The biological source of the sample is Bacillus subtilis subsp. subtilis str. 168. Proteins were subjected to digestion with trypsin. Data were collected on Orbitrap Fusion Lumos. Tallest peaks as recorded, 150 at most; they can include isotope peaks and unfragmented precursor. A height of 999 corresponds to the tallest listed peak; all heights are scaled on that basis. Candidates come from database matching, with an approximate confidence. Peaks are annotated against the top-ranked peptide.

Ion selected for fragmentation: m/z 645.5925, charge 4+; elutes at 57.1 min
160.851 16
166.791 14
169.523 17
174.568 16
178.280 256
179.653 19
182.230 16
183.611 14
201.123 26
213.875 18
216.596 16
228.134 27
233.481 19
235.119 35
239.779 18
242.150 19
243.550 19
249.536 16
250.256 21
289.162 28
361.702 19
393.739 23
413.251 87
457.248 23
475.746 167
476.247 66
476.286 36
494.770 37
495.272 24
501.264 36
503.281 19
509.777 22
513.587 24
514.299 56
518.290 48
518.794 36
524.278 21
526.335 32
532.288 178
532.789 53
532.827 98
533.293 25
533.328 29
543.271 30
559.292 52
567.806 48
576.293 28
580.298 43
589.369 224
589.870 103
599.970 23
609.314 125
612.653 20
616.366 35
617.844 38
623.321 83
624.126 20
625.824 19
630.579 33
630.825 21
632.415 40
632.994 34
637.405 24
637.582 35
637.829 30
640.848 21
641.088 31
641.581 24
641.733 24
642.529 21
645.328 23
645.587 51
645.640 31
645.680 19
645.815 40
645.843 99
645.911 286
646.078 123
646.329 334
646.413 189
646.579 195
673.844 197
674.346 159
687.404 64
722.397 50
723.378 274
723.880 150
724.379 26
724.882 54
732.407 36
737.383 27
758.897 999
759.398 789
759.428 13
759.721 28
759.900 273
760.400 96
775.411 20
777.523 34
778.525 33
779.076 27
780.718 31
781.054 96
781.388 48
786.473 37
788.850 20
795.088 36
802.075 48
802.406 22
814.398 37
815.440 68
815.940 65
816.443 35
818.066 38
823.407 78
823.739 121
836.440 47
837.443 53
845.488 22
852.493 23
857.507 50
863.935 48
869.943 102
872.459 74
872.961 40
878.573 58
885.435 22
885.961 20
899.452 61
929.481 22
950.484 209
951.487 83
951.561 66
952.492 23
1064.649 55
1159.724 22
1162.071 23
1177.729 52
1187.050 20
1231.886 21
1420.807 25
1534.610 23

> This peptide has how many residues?
It contains 23 residues.

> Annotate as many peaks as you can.
* 289.16 = y2 +NR
* 775.41 = y6
* 494.77 = y8²⁺ +GR
* 559.29 = y9²⁺ +E
* 623.32 = y10²⁺ +Q
* 673.84 = y11²⁺ +T
* 723.38 = y12²⁺ +V
* 758.90 = y13²⁺ +A
* 815.44 = y14²⁺ +I
* 872.46 = y15²⁺ +N
* 929.48 = y16²⁺ +N
* 235.12 = b2 +HP
* 609.31 = b6
* 722.40 = b7 +L
* 361.70 = b7²⁺
* 836.44 = b8 +N
* 950.48 = b9 +N
* 475.75 = b9²⁺
* 532.29 = b10²⁺ +I
* 567.81 = b11²⁺ +A
* 641.09 = p-H2O⁴⁺
* 201.12 = internal VT
* 228.13 = internal LN
* 476.25 = b9²⁺ M+1
* 495.27 = y8²⁺ M+1
* 532.79 = b10²⁺ M+1
* 533.29 = b10²⁺ M+2
* 674.35 = y11²⁺ M+1
* 723.88 = y12²⁺ M+1
* 724.38 = y12²⁺ M+2
* 759.40 = y13²⁺ M+1
* 759.90 = y13²⁺ M+2
* 760.40 = y13²⁺ M+3
* 815.94 = y14²⁺ M+1
* 816.44 = y14²⁺ M+2
* 872.96 = y15²⁺ M+1
* 951.49 = b9 M+1
* 952.49 = b9 M+2

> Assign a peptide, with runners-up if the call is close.
HPGFAVLNNIAVTQEGRPLFENR (confidence 0.99)

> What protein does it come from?
Heme-degrading monooxygenase HmoB (hmoB, P38049), residues 63 to 85.

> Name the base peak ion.
For m/z 758.897, the assignment is y13²⁺: the last 13 residues (AVTQEGRPLFENR), charge 2+.